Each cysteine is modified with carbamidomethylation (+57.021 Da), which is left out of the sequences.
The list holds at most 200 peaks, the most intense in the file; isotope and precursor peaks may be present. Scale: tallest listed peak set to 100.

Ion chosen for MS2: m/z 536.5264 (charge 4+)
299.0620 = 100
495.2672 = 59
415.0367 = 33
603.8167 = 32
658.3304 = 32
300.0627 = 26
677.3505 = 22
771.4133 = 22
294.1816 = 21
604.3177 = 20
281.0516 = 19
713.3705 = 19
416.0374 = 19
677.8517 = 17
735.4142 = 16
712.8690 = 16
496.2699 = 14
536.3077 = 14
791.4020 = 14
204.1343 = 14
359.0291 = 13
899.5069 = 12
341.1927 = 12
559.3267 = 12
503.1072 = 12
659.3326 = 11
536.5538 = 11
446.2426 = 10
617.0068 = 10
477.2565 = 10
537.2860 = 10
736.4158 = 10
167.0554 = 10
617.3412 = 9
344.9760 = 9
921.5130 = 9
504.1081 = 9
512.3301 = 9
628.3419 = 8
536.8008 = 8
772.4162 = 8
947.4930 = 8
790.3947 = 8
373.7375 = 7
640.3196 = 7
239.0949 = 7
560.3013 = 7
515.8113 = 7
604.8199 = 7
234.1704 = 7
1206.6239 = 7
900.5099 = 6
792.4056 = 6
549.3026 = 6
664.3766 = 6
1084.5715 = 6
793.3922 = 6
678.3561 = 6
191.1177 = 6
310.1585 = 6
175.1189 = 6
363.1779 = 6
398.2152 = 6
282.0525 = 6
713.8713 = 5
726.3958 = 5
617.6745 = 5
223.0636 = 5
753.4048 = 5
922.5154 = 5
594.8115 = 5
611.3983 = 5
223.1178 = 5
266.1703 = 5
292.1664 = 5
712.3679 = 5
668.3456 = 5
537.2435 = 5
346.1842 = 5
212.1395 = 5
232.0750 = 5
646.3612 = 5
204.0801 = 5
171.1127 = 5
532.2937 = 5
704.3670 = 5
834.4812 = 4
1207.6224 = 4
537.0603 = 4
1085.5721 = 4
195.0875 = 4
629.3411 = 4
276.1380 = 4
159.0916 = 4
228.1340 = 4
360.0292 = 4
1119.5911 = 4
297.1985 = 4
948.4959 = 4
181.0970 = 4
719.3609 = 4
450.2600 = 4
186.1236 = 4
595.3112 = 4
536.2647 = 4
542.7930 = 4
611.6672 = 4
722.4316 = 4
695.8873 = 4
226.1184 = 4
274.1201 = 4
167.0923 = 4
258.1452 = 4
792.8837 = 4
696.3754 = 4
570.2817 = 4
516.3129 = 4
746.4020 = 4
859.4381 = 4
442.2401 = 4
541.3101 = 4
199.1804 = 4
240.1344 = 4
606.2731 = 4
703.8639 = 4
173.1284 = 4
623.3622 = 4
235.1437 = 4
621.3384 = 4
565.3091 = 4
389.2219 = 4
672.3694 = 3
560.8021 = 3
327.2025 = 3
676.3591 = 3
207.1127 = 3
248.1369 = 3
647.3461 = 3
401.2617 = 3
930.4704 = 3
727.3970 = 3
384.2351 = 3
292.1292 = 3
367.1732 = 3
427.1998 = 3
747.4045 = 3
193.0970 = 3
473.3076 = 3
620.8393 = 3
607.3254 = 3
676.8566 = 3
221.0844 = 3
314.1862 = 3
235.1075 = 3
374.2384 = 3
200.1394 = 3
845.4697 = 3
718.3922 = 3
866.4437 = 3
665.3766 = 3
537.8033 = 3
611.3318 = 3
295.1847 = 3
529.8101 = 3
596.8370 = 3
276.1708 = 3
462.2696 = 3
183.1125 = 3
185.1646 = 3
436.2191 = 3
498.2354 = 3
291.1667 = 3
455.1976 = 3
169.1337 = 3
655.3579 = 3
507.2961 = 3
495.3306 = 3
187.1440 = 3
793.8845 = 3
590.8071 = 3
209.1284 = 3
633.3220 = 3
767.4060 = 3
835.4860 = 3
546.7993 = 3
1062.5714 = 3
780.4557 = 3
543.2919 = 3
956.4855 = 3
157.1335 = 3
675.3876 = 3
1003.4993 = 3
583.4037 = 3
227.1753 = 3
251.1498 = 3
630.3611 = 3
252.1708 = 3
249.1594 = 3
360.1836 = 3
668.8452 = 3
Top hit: M[Oxidation]KIGLCAFSGYKIYPGHGK
Confidence: 99%
Mods: oxidation on M1
Elemental formula: C98H151N25O25S2
Calculated monoisotopic mass: 2142.0754 Da
Mass error: +0.5 ppm
Explained intensity: 36%
Bond coverage: 16 of 18
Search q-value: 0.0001
Organism: Drosophila melanogaster
Annotated peaks: y2 204.1343 | y3 341.1927 | y4 398.2152 | y5 495.2672 | y5++ 248.1369 | y6 658.3304 | y7 771.4133 | y8 899.5069 | y8++ 450.2600 | y9 1062.5714 | y10 1119.5911 | y10++ 560.3013 | y11 1206.6239 | y11++ 603.8167 | y12++ 677.3505 | y13++ 712.8690 | y14++ 792.8837 | b2 276.1380 | b3 389.2219 | b4 446.2426 | b5 559.3267 | b6 719.3609 | b6++ 360.1836 | b7 790.3947 | y2-H2O 186.1236 | y11-H2O++ 594.8115 | y12-H2O++ 668.3456 | y13-H2O++ 703.8639 | b2-CH4SO 212.1395 | b5-CH4SO 495.3306 | b6-CH4SO 655.3579 | b7-CH4SO 726.3958 | int(FSG-H2O) 274.1201 | int(FSG) 292.1292 | int(SGYK) 436.2191 | int(GYKI) 462.2696 | y5 M+1 496.2699 | y10++ M+1 560.8021 | y11-H2O++ M+1 595.3112 | y11++ M+1 604.3177 | y11++ M+2 604.8199 | y6 M+1 659.3326 | y12-H2O++ M+1 668.8452 | y12++ M+1 677.8517 | y12++ M+2 678.3561 | y13-H2O++ M+1 704.3670 | y13++ M+1 713.3705 | y13++ M+2 713.8713 | b7-CH4SO M+1 727.3970 | y7 M+1 772.4162 | y14++ M+1 793.3922 | y8 M+1 900.5099 | y11 M+1 1207.6224
Looks chimeric with: NRLKVYQGVYSVAVRDFK (4+), giving y2 294.1816 | b3 384.2351 | b4 512.3301 | y4 565.3091 | b5 611.3983 | y5 664.3766 | y6 735.4142 | y7 834.4812 | y8 921.5130 | y9 1084.5715

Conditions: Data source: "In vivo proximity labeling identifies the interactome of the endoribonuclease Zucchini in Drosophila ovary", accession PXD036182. The sample was prepared from Drosophila melanogaster. The sample: material: ovary; genotype: transgenic Zucchini-TurboID; treatment: bait: Zucchini-TurboID; extract: streptavidin-enriched biotinylated peptides. Enzymatic digestion was performed using trypsin. Which instrument and fragmentation? Orbitrap Eclipse and HCD.